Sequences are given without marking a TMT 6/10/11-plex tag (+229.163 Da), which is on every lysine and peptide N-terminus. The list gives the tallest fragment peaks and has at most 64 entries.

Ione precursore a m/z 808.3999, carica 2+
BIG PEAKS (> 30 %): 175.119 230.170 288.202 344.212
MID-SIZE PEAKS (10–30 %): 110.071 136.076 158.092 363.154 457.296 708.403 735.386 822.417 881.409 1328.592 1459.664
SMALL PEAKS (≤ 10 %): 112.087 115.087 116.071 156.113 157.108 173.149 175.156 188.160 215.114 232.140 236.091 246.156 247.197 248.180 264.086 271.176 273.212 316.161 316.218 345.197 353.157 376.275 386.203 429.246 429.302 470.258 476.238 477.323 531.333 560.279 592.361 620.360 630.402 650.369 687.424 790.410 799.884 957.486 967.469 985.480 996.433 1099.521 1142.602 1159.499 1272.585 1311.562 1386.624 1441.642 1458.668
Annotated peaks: 175.119 (y1), 288.202 (y2), 316.161 (y5++), 881.409 (y7), 996.433 (y8), 1159.499 (y9), 1272.585 (y10), 344.212 (b1), 457.296 (b2), 620.360 (b3), 735.386 (b4), 822.417 (b5), 985.480 (b6), 1099.521 (b7), 1328.592 (b9), 157.108 (y1-H2O), 158.092 (y1-NH3), 271.176 (y2-NH3), 386.203 (y3-NH3), 967.469 (b6-H2O), 1311.562 (b9-NH3), 316.218 (a1), 429.302 (a2), 592.361 (a3), 957.486 (a6), 799.884 (precursor-NH3++), 112.087 (imm(R-NH3)), 136.076 (imm(Y)), 230.170 (whole tag)
Putative IDs: {"NIYDSYNNDIR": 0.99}
Calculated mass: 1614.7841 Da
Precursor error: +0.7 ppm
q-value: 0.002
Protein's organism: Plasmodium falciparum
Order not shown by the fragments: N8-D9

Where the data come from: In terms of species, the sample is from Plasmodium falciparum. The study characterises the rhoptry protein ARO and its interacting protein AIP in Plasmodium falciparum and their role in red blood cell invasion. Proximity biotinylation (DiQ-BioID) was used: parasites expressing PfAIP-2xFKBP-GFP and a mCherry-FRB-BirA* ligase were split into rapalog-treated and untreated cultures, biotinylated proteins were enriched and compared by TMT labelling. Experimental condition: material: schizont-infected erythrocytes; genotype: PfAIP-2xFKBP-GFP with mCherry-FRB-BirA* ligase; extract: streptavidin enrichment of biotinylated proteins; method: TMT labelling, nanoLC-MS/MS Q Exactive Plus, positive DDA; mixed samples: rapalog-treated and untreated. The enzyme used for digestion was trypsin.